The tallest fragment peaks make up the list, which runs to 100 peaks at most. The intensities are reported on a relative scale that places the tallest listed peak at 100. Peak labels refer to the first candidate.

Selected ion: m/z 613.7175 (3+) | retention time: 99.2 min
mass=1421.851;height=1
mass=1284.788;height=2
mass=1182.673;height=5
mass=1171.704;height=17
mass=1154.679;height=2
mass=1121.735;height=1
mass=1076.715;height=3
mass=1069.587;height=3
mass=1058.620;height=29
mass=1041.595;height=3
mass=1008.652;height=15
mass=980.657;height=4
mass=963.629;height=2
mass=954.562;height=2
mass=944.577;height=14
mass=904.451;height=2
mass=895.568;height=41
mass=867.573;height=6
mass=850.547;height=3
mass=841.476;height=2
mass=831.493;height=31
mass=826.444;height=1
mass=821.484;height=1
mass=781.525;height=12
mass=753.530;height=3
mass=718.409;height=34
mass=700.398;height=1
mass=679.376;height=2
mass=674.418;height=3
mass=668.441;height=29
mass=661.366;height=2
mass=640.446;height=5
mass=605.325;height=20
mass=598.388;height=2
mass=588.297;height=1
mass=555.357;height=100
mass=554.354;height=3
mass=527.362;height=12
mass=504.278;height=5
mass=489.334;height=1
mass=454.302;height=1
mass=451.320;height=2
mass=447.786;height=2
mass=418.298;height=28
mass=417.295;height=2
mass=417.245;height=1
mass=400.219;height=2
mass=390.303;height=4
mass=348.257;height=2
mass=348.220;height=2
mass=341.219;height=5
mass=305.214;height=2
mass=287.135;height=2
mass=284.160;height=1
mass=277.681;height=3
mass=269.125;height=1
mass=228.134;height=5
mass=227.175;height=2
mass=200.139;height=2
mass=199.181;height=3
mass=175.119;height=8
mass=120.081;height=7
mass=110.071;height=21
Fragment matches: 175.119 y1+ +R | 417.245 y3+ +LE | 504.278 y4+ +S | 605.325 y5+ +T | 718.409 y6+ +I | 831.493 y7+ +L | 944.577 y8+ +L | 1058.620 y9+ +N | 1171.704 y10+ +L | 1284.788 y11+ +I | 1421.851 y12+ +H | 418.298 b1+ +[+304.2071]-I | 555.357 b2+ +H | 668.441 b3+ +I | 781.525 b4+ +L | 895.568 b5+ +N | 1008.652 b6+ +L | 1121.735 b7+ +L | 287.135 y2-NH3+ | 400.219 y3-NH3+ | 588.297 y5-NH3+ | 700.398 y6-H2O+ | 1041.595 y9-NH3+ | 1154.679 y10-NH3+ | 390.303 a1+ | 527.362 a2+ | 640.446 a3+ | 753.530 a4+ | 867.573 a5+ | 980.657 a6+ | 199.181 int(IL-CO) | 200.139 int(LN-CO) | 227.175 int(IL) | 228.134 int(LN) | 341.219 int(ILN) | 454.302 int(ILNL) | 110.071 imm(H) | 305.214 whole tag
Interpretation: [+304.2071]-IHILNLLITSLER
Certainty: confident
Theoretical neutral mass: 1838.1314 Da
Error: -0.4 ppm
Cleavages seen: 11 of 12
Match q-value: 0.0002
From protein: Nucleoporin 205 (Nup205, A0A8I5ZJ67)
Protein positions: 1026-1038
Measured neutral mass: 1838.131 Da
Stretches of unproven order: L11-E12

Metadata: Material from Rattus norvegicus was analysed. Experimental condition: material: hippocampus; time: aged (70 weeks old at start); tmt mix: ethanol gavage and water gavage rats; fraction: 10. The enzyme used for digestion was trypsin. Mass spectrometer: Q Exactive HF.